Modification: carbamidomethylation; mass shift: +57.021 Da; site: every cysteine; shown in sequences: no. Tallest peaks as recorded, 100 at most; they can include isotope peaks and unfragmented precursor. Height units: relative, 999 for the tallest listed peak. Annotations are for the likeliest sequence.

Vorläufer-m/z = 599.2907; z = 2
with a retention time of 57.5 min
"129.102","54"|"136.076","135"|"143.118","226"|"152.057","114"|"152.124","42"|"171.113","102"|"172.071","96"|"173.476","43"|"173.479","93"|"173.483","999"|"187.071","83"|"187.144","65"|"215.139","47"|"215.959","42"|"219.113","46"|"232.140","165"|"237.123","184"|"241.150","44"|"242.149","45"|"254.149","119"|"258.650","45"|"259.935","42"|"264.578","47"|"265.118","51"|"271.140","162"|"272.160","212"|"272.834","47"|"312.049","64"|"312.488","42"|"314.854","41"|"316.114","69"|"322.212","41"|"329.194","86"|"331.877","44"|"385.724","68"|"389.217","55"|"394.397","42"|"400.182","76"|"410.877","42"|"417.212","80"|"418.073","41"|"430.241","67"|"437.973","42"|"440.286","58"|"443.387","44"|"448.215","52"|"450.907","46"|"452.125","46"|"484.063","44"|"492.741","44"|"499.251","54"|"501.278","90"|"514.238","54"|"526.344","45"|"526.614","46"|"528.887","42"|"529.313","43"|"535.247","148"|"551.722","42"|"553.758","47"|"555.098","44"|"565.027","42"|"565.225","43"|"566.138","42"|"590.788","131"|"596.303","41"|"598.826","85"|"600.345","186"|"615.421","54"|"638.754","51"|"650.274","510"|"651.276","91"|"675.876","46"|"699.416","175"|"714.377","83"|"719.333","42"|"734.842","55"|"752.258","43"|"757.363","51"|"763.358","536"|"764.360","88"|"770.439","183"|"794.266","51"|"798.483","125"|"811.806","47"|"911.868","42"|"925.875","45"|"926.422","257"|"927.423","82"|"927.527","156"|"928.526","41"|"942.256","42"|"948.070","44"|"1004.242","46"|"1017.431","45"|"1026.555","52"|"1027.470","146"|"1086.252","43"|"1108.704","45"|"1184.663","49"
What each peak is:
- 232.140: y2 +GR
- 448.215: y4 +TD
- 535.247: y5 +S
- 650.274: y6 +D
- 763.358: y7 +L
- 926.422: y8 +Y
- 1027.470: y9 +T
- 514.238: y9++
- 171.113: b2 +GL
- 272.160: b3 +T
- 254.149: b3-H2O
- 417.212: b4-H2O
- 143.118: a2
- 136.076: imm Y
- 651.276: y6 isotope
- 764.360: y7 isotope
- 927.423: y8 isotope
Suggested sequence: GLTYLDSTDGR - firm, 99%
Mods: none; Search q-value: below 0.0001; Neutral mass: 1196.567 Da

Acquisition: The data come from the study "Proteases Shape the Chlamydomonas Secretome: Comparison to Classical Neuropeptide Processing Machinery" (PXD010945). The sample material stems from Chlamydomonas reinhardtii. Conditions of this sample: material: soluble secretome of mating gametes; extract: SDS-PAGE gel slice, tryptic digest. The sample was digested using trypsin. Run on Orbitrap Fusion, fragmented with HCD.